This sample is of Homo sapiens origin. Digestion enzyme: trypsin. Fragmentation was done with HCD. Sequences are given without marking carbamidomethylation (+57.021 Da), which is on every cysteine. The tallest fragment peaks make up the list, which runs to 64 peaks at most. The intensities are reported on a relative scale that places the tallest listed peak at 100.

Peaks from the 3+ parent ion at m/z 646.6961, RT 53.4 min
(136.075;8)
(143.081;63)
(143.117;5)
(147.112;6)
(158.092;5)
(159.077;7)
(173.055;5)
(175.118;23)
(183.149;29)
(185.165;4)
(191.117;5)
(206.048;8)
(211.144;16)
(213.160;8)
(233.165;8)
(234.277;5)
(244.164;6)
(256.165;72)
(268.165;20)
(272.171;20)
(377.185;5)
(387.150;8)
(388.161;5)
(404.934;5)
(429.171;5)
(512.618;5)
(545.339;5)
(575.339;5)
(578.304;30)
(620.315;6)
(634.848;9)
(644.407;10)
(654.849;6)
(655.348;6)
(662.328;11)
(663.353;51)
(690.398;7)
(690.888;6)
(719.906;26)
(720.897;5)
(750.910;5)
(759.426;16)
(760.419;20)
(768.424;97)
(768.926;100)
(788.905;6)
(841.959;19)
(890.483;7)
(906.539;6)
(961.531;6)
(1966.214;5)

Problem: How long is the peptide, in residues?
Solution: 17 amino acid residues.

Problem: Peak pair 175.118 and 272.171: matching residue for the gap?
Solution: That is a gap of 97.053, so it matches proline (P) (residue mass 97.053).

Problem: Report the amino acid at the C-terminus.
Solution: R, arginine.

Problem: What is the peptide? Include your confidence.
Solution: (carb)-VLFPLGLGHAAEYVRPR
Reliability: 99%

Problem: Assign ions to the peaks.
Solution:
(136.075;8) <immonium Y>
(143.081;63) <b1>
(143.117;5) <?>
(147.112;6) <?>
(158.092;5) <y1-17>
(159.077;7) <?>
(173.055;5) <?>
(175.118;23) <y1>
(183.149;29) <internal-PL-28>
(185.165;4) <?>
(191.117;5) <?>
(206.048;8) <?>
(211.144;16) <internal-PL>
(213.160;8) <?>
(233.165;8) <?>
(234.277;5) <?>
(244.164;6) <?>
(256.165;72) <b2>
(268.165;20) <internal-PLG>
(272.171;20) <y2>
(377.185;5) <?>
(387.150;8) <?>
(388.161;5) <?>
(404.934;5) <?>
(429.171;5) <?>
(512.618;5) <y14^3>
(545.339;5) <?>
(575.339;5) <?>
(578.304;30) <y10^2>
(620.315;6) <?>
(634.848;9) <y11^2>
(644.407;10) <?>
(654.849;6) <y12-17^2>
(655.348;6) <y12-17^2+i>
(662.328;11) <?>
(663.353;51) <y12^2>
(690.398;7) <y5>
(690.888;6) <?>
(719.906;26) <y13^2>
(720.897;5) <?>
(750.910;5) <?>
(759.426;16) <y14-18^2>
(760.419;20) <?>
(768.424;97) <y14^2>
(768.926;100) <y14^2+i>
(788.905;6) <?>
(841.959;19) <y15^2>
(890.483;7) <y7>
(906.539;6) <?>
(961.531;6) <?>
(1966.214;5) <?>